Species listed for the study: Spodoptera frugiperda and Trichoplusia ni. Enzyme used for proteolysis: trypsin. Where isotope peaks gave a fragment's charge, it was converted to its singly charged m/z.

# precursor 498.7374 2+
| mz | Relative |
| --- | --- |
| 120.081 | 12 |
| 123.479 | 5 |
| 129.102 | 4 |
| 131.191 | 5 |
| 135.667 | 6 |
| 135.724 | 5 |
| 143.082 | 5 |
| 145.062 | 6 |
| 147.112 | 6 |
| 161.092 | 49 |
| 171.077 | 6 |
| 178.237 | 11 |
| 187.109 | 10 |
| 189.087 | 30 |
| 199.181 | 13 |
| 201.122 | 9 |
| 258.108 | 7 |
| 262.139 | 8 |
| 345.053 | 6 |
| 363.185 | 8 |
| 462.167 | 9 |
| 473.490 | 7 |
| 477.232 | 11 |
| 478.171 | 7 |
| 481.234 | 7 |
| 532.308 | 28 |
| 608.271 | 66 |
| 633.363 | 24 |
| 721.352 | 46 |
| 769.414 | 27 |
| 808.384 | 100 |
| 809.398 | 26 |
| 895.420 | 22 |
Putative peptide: TSSLMNTDK (confident, 99%)
Mods: none; Chemical formula: C39H69N11O17S; Calculated mass: 995.4594 Da; Intensity explained: 64%; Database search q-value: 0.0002; Neutral mass: 995.460 Da; Residues whose order the peaks leave open: none
Peak labels: 129.102 is y1-H2O | 147.112 is y1 | 161.092 is a2 | 171.077 is b2-H2O | 189.087 is b2 | 201.122 is internal-SL | 258.108 is b3-H2O | 262.139 is y2 | 363.185 is y3 | 462.167 is internal-MNTD | 477.232 is y4 | 608.271 is y5 | 721.352 is y6 | 808.384 is y7 | 895.420 is y8